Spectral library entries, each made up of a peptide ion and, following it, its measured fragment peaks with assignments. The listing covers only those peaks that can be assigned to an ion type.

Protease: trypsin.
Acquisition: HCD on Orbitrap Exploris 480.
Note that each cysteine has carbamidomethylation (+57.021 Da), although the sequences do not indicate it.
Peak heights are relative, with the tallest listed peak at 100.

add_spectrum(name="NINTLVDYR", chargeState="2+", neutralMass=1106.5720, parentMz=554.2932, mz=[880.4471, 863.4255, 862.4343, 766.4050, 665.3594, 552.2731, 453.2067, 338.1805, 329.1812, 321.1540, 311.1712, 228.1333, 200.1384, 175.1182, 158.0918, 136.0751, 112.0863], rel=[68, 17, 9, 15, 12, 13, 8, 68, 4, 6, 3, 21, 100, 29, 5, 78, 3], annotation=["y7", "y7-17", "y7-18", "y6", "y5", "y4", "y3", "y2", "internal INT", "y2-17", "internal INT-18", "b2", "a2", "y1", "y1-17", "immonium Y", "immonium R-17"])
Posterior probability: 0.99